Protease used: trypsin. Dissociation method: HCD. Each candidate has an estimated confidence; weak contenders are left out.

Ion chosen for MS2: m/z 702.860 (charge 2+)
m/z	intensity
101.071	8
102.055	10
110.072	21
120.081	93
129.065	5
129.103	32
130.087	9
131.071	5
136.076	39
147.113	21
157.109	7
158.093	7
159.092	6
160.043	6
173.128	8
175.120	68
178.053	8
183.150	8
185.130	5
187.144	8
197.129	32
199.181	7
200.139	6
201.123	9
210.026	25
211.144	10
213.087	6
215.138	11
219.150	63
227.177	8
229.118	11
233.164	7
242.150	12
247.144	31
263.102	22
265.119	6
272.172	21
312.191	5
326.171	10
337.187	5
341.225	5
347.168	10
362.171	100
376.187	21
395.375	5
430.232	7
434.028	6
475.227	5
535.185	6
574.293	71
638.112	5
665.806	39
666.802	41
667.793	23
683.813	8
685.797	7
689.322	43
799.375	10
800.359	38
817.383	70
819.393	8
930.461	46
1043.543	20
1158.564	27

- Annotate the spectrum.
  175.120 -> y1 +R, 347.168 -> y3 +GD, 475.227 -> y4 +Q, 574.293 -> y5 +V, 689.322 -> y6 +D, 817.383 -> y7 +Q, 930.461 -> y8 +I, 1043.543 -> y9 +L, 1158.564 -> y10 +N(+0.98), 247.144 -> b2 +VF, 362.171 -> b3 +N(+0.98), 157.109 -> y1-H2O, 158.093 -> y1-NH3, 799.375 -> y7-H2O, 800.359 -> y7-NH3, 219.150 -> a2, 199.181 -> int(LI-CO), 201.123 -> int(N(+0.98)L-CO), 227.177 -> int(LI), 229.118 -> int(N(+0.98)L), 242.150 -> int(IQ), 263.102 -> int(FN(+0.98)), 376.187 -> int(FN(+0.98)L), 101.071 -> imm(Q), 120.081 -> imm(F)

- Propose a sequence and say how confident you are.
  VFN(+0.98)LIQDVQGDR
Confidence: 0.99

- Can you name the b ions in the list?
  b2 and b3.